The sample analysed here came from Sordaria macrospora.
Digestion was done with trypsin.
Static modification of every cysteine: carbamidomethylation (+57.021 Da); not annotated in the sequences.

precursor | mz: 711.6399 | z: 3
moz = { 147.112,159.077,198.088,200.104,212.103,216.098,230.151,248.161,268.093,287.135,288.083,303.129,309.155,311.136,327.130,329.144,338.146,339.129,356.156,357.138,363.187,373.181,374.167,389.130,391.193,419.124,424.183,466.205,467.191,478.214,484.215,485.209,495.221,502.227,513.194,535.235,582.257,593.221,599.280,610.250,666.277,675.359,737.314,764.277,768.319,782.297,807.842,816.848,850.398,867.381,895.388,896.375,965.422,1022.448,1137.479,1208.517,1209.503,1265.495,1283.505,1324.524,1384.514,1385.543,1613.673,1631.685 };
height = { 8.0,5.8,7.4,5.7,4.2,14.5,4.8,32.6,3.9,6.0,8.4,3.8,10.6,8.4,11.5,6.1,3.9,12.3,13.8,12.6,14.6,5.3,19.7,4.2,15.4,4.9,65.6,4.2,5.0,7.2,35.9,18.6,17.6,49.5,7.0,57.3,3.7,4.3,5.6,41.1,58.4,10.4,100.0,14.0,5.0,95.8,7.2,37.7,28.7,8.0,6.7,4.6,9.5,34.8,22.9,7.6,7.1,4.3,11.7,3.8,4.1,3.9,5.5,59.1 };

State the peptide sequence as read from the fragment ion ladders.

The 3+ precursor at m/z 711.6399 corresponds to a neutral mass of 2131.898 Da.

Start at 19.018 (water plus a proton) and follow the y series from the C-terminus:
y1 147.112: +128.094 = K
y2 248.161: +101.049 = T
y3 363.187: +115.026 = D
y4 478.214: +115.027 = D
y5 535.235: +57.021 = G
y6 666.277: +131.042 = M
y7 737.314: +71.037 = A
y8 850.398: +113.084 = L/I
y9 965.422: +115.024 = D
y10 1022.448: +57.026 = G
y11 1137.479: +115.031 = D
y12 1208.517: +71.038 = A
y(n) 1631.685: +423.168 = an unassigned stretch
The last y ion falls 501.22 short of MH+, which corresponds to an unassigned stretch

b-ion ladder, read starting at the N-terminus, from a single proton (1.007):
b2 216.098: +215.091 = tentatively N + T, or Q + S, order unknown
b3 303.129: +87.031 = S
b4 374.167: +71.038 = A
b5 502.227: +128.060 = Q
b6 599.280: +97.053 = P
b(n) 1283.505: +684.225 = an unassigned stretch

The complement of y 1208.517 lies 326.12 from b 599.280: tentatively Y + Y

Result: (215.091 Da)SAQP(326.12 Da)ADGDLAMGDDTK, incomplete where a mass is shown. L stands for leucine or isoleucine, which have the same mass.

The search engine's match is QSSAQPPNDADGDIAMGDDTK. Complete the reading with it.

The gap of 215.091 is QS, calculated 215.091.
The gap of 326.12 is PND, calculated 326.123.
Its calculated mass is 2131.896 Da, and the precursor gives 2131.898.

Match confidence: 99%
Marked peaks:
* 147.11 = y1
* 248.16 = y2
* 363.19 = y3
* 478.21 = y4
* 535.24 = y5
* 666.28 = y6
* 737.31 = y7
* 850.40 = y8
* 965.42 = y9
* 1022.45 = y10
* 1137.48 = y11
* 1208.52 = y12
* 1631.69 = y16
* 216.10 = b2
* 303.13 = b3
* 374.17 = b4
* 502.23 = b5
* 599.28 = b6
* 1283.51 = b13
* 230.15 = y2-H2O
* 1613.67 = y16-H2O
* 807.84 = y16-NH3^2
* 198.09 = b2-H2O
* 356.16 = b4-H2O
* 357.14 = b4-NH3
* 484.22 = b5-H2O
* 582.26 = b6-NH3
* 1265.50 = b13-H2O
* 159.08 = int SA
* 200.10 = int AQ
* 212.10 = int PN
* 287.14 = int SAQ
* 288.08 = int DGD
* 309.16 = int PPN
* 327.13 = int PND
* 389.13 = int GDDT
* 419.12 = int MGDD
* 424.18 = int PPND
* 495.22 = int PPNDA
* 513.19 = int PNDAD
* 610.25 = int PPNDAD